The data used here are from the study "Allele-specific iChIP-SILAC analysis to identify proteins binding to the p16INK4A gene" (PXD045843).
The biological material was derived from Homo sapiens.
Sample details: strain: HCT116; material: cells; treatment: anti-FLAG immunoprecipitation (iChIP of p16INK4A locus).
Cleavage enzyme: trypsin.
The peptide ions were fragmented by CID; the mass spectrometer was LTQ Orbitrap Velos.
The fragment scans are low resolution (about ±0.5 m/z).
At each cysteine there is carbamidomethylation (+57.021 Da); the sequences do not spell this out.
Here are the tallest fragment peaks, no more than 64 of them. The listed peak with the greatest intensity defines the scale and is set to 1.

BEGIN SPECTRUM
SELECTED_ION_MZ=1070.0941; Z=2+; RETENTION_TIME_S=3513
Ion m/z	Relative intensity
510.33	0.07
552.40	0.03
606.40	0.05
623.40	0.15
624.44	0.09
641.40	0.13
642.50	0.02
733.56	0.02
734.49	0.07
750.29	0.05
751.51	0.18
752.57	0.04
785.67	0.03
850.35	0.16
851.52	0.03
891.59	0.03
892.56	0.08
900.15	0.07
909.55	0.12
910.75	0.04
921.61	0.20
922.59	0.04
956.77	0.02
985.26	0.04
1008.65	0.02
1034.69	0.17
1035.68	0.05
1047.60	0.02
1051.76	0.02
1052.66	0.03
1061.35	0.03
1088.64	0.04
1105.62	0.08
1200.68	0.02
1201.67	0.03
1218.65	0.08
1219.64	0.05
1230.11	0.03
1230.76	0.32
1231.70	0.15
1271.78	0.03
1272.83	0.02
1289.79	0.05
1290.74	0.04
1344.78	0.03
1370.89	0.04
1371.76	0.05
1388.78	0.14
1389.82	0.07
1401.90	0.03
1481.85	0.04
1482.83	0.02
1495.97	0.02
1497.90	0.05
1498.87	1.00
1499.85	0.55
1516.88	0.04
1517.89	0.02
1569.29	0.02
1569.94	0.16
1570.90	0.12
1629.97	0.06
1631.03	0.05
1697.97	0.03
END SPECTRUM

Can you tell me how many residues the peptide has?
21 residues.

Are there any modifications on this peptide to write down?
Yep: a heavy SILAC label on K21.

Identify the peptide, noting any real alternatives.
LGGLTQAPGNPVLAVQINQDK[Label:13C(6)], 0.99

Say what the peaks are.
510.33  y4
552.40  b6-H2O
606.40  y5-NH3
623.40  y5 or b7-H2O
641.40  b7
642.50  b7 isotope
734.49  y6-NH3
751.51  y6
752.57  y6 isotope
785.67  y15++
850.35  y7
851.52  y7 isotope
891.59  b10-H2O
892.56  b10-NH3
900.15  y17++
909.55  b10
910.75  b10 isotope
921.61  y8
922.59  y8 isotope
956.77  y18++
985.26  y19++
1034.69  y9
1035.68  y9 isotope
1088.64  b12-NH3
1105.62  b12
1200.68  b13-H2O
1201.67  b13-NH3
1218.65  b13
1219.64  b13 isotope
1230.76  y11
1231.70  y11 isotope
1271.78  b14-H2O
1289.79  b14
1290.74  b14 isotope
1344.78  y12
1370.89  b15-H2O
1371.76  b15-NH3
1388.78  b15
1389.82  b15 isotope
1401.90  y13
1481.85  y14-NH3
1482.83  y14-NH3 isotope
1498.87  y14
1499.85  y14 isotope
1516.88  b16
1517.89  b16 isotope
1569.94  y15
1570.90  y15 isotope
1629.97  b17
1631.03  b17 isotope
1697.97  y16